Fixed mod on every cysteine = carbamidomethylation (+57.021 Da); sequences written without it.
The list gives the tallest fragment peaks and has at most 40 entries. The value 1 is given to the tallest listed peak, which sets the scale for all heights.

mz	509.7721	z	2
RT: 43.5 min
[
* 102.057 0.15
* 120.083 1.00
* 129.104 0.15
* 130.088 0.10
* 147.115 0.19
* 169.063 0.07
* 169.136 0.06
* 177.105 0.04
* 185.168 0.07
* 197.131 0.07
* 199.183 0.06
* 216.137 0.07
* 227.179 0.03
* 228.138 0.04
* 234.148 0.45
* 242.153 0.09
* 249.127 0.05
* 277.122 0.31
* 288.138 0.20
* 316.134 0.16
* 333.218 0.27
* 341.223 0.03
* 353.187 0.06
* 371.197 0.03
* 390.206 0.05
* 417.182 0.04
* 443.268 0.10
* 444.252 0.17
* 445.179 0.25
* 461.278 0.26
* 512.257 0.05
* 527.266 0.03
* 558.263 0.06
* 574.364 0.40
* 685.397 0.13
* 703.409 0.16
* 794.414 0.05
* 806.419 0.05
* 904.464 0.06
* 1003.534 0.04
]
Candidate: [Glu->pyro-Glu]-EGFELQVSK
Confidence: medium
Observed mass: 1017.530 Da
Peak assignments: immonium E (102.057) | immonium F (120.083) | y1-18 (129.104) | y1-17 (130.088) | y1 (147.115) | b2 (169.063) | y2-18 (216.137) | internal QV (228.138) | y2 (234.148) | internal LQ (242.153) | internal FE-28 (249.127) | internal FE (277.122) | a3 (288.138) | b3 (316.134) | y3 (333.218) | internal LQV (341.223) | internal ELQ-18 (353.187) | internal ELQ (371.197) | internal FEL (390.206) | a4 (417.182) | y4-18 (443.268) | y4-17 (444.252) | b4 (445.179) | y4 (461.278) | b5 (558.263) | y5 (574.364) | y6-18 (685.397) | y6 (703.409)

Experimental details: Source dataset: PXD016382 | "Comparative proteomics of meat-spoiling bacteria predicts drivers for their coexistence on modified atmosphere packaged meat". Proteins were proteolysed with trypsin. Instrument used: Q Exactive HF-X. Fragmentation used: HCD.